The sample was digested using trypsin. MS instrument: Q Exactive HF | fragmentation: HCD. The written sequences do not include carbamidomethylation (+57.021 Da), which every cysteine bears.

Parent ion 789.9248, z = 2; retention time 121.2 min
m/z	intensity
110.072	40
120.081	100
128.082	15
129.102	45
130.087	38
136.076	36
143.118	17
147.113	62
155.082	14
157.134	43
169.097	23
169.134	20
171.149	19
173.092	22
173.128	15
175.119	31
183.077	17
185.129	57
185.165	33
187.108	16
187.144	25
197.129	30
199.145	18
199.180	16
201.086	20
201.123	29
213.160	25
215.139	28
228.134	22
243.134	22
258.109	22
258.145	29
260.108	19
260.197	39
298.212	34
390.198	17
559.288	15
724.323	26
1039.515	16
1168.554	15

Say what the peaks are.
147.113 = y_1 +K; 390.198 = y_3 +NE; 724.323 = y_6 +GNY; 1039.515 = y_9 +TTI; 1168.554 = y_10 +E; 185.129 = b_2 +LA; 298.212 = b_3 +I; 129.102 = y_1-H2O; 130.087 = y_1-NH3; 258.145 = y_2-H2O; 157.134 = a_2; 136.076 = Y immonium

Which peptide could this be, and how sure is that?
LAILETTIGNYNEK
Certainty: very high, 99%
Close rivals: nothing close

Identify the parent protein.
Putative phospholipase B-like 1 (Y37D8A.2, Q9XWV2, Caenorhabditis elegans), residues 278 to 291.

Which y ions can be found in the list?
y1, y3, y6, y9 and y10.